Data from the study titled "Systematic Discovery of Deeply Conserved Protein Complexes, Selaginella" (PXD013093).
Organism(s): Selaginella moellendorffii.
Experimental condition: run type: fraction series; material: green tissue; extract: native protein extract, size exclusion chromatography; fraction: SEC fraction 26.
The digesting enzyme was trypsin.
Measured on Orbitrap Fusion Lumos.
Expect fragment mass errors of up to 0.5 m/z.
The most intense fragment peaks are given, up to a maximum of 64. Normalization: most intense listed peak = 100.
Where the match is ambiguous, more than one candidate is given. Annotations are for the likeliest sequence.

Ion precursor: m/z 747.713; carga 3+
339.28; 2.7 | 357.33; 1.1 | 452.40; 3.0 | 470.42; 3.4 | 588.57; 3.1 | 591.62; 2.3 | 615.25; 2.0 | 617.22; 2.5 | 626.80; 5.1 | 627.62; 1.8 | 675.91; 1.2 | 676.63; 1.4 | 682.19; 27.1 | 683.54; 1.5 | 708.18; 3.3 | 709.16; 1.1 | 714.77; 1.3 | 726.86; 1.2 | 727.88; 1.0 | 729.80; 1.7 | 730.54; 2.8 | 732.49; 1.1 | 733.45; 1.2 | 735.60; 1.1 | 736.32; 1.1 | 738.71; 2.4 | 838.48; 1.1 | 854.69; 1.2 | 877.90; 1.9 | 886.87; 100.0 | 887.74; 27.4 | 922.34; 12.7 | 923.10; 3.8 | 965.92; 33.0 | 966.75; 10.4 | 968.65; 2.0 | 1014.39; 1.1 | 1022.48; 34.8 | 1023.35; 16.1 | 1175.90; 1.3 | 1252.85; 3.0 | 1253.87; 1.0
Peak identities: 452.40 -> b(5)-H2O; 470.42 -> b(5); 588.57 -> y(10)(2+); 591.62 -> y(16)(3+); 615.25 -> y(17)(3+); 886.87 -> y(16)(2+); 922.34 -> y(17)(2+); 965.92 -> y(18)(2+); 1022.48 -> y(19)(2+)
Top candidate: VVISAPSEDAPM(+15.99)FVVGVNHEK - strong
Chemical formula: C99H157N25O32S | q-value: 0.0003 | Neutral mass: 2240.117 Da